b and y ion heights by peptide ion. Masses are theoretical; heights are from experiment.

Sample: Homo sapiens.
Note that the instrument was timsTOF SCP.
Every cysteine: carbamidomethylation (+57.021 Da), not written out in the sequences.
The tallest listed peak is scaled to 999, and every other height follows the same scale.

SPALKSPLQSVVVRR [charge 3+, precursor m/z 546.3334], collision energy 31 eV
256.129 806 b3
314.716 599 y5²⁺
331.220 406 y2
341.200 514 b7²⁺
369.213 420 b4
422.262 321 y7²⁺
430.288 208 y3
478.804 425 y8²⁺
497.308 45 b5
527.330 905 y9²⁺
529.357 228 y4
570.846 786 y10²⁺
584.340 391 b6
628.425 326 y5
634.893 999 y11²⁺
681.393 163 b7
691.436 519 y12²⁺
715.457 351 y6
726.954 341 y13²⁺
731.941 252 b14²⁺
775.480 514 y14²⁺
794.477 228 b8
843.516 45 y7
1053.653 198 y9

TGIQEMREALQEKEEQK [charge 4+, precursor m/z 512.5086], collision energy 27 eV
275.171 783 y2
395.701 159 y6²⁺
400.219 545 b4
404.214 454 y3
529.262 749 b5
533.257 443 y4
551.791 431 y9²⁺
629.316 806 b11²⁺
661.352 624 y5
694.362 715 y11²⁺
790.394 511 y6
816.403 999 b7
824.404 386 y13²⁺
888.433 693 y14²⁺
918.453 295 y7
1031.537 318 y8

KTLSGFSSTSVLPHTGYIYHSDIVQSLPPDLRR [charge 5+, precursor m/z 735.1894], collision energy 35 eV
230.150 376 b2
280.169 852 y4²⁺
328.696 742 y5²⁺
361.198 742 b7²⁺
377.222 467 y6²⁺
430.266 522 b4
444.304 742 y3
455.237 458 b9²⁺
498.753 449 b10²⁺
541.309 871 y9²⁺
548.288 999 b11²⁺
590.844 440 y10²⁺
647.385 550 y11²⁺
656.384 192 y5
704.899 257 y12²⁺
721.388 422 b7
721.886 403 b14²⁺
748.415 321 y13²⁺
753.437 660 y6
772.409 504 b15²⁺
808.420 403 b8
866.521 641 y7
882.452 92 b17²⁺
898.476 477 y15²⁺
909.468 339 b9
955.018 440 y16²⁺
1036.550 403 y17²⁺
1081.611 202 y9
1089.055 760 b20²⁺
1095.568 238 b11
1115.584 486 y19²⁺
1132.571 367 b21²⁺
1208.652 202 b12

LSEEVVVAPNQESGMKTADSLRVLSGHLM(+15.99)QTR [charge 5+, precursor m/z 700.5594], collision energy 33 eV
330.166 125 b3
459.209 611 b4
551.261 569 y4
558.277 139 b5
657.345 999 b6
657.359 694 y11²⁺
757.417 971 y13²⁺
858.425 444 y7

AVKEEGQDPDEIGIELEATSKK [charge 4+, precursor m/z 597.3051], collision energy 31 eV
275.208 508 y2
299.208 483 b3
307.661 902 b6²⁺
362.240 500 y3
371.690 467 b7²⁺
388.729 660 y7²⁺
428.250 459 b4
453.251 596 y8²⁺
463.287 250 y4
534.325 628 y5
535.243 459 b10²⁺
538.303 717 y10²⁺
557.293 282 b5
594.845 741 y11²⁺
614.314 451 b6
659.367 427 y12²⁺
663.367 999 y6
716.880 153 y13²⁺
741.360 387 b14²⁺
765.406 693 y14²⁺
776.451 419 y7
822.920 588 y15²⁺
857.400 218 b8
905.494 637 y8
954.453 725 b9
1075.599 234 y10

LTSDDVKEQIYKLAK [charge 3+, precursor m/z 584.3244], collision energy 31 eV
218.150 632 y2
331.234 510 y3
459.329 550 y4
560.840 367 y9²⁺
610.374 622 y10²⁺
622.392 632 y5
667.888 560 y11²⁺
710.870 540 b12²⁺
725.401 632 y12²⁺
735.476 489 y6
759.388 571 b7
768.917 856 y13²⁺
802.930 999 b14²⁺
819.441 622 y14²⁺
888.431 530 b8
1129.573 133 b10

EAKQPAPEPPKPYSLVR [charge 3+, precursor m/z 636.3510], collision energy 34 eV
329.182 233 b3
367.713 317 y6²⁺
457.241 467 b4
474.303 257 y4
480.287 479 y8²⁺
528.814 999 y9²⁺
554.293 180 b5
625.330 138 b6
637.367 502 y5
641.861 431 y11²⁺
677.380 281 y12²⁺
717.375 604 b13²⁺
722.383 239 b7
725.906 347 y13²⁺
734.420 580 y6
789.936 317 y14²⁺
851.426 120 b8
853.983 132 y15²⁺
862.515 347 y7
959.567 299 y8
1056.620 407 y9
1282.715 233 y11

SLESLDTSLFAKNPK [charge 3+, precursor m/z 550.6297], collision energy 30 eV
201.123 315 b2
244.166 550 y2
279.174 252 y5²⁺
330.166 315 b3
352.708 294 y6²⁺
358.208 589 y3
409.250 319 y7²⁺
417.198 445 b4
452.766 63 y8²⁺
486.303 999 y4
503.290 238 y9²⁺
530.282 207 b5
557.341 414 y5
560.803 386 y10²⁺
617.346 449 y11²⁺
645.309 221 b6
660.862 343 y12²⁺
704.409 996 y6
725.383 736 y13²⁺
746.357 165 b7
781.925 165 y14²⁺
817.493 245 y7
904.525 291 y8
1005.573 105 y9
1120.600 256 y10
1233.684 105 y11

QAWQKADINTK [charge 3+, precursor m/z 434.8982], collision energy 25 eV
248.160 419 y2
362.203 635 y3
386.182 621 b3
395.227 918 y7²⁺
471.246 959 b8²⁺
475.287 797 y4
514.241 999 b4
528.267 432 b9²⁺
587.814 756 y10²⁺
590.314 864 y5
661.352 500 y6
789.446 756 y7
917.505 648 y8

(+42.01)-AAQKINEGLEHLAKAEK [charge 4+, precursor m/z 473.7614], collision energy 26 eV
330.208 149 y6²⁺
347.193 607 y3
398.737 972 y7²⁺
463.259 823 y8²⁺
475.287 688 y4
484.264 554 b9²⁺
519.801 999 y9²⁺
546.325 945 y5
612.833 122 y11²⁺
617.315 472 b11²⁺
659.409 351 y6
668.373 661 b6
669.854 580 y12²⁺
726.396 540 y13²⁺
773.423 270 b14²⁺
796.468 500 y7
854.473 351 y15²⁺
873.463 729 b16²⁺
925.510 405 y8
1096.563 351 b10